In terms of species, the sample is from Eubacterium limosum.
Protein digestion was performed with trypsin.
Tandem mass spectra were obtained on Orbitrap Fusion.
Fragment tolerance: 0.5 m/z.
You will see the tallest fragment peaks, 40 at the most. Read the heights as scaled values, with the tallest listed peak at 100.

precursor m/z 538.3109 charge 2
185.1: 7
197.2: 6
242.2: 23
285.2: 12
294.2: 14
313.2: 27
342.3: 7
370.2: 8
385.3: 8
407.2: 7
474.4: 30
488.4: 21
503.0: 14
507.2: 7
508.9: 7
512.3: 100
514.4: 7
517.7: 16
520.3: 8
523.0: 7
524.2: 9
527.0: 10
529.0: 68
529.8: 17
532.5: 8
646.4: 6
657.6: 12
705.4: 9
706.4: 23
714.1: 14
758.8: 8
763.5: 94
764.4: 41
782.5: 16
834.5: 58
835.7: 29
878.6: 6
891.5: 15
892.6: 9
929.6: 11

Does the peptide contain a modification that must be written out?
No modification to report.

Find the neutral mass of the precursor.
Neutral mass = 2 × (m/z − 1.00728) = 1074.607 Da.

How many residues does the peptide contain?
Number of residues: 11.

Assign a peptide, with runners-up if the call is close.
AGIAGGEILFK - high, 99%

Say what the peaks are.
763.5 y7, 529.0 precursor-H2O(2+), 834.5 y8, 764.4 y7 iso1, 474.4 y9(2+), 835.7 y8 iso1, 313.2 b4, 242.2 b3, 706.4 y6, 782.5 b9, 294.2 y2, 503.0 y10(2+), 285.2 a4, 929.6 b10 or y9-H2O, 370.2 b5, 520.3 y4, 342.3 a5, 407.2 y3

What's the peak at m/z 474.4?
That's y9(2+) at m/z 474.4, in other words the last 9 residues (IAGGEILFK), charge 2+.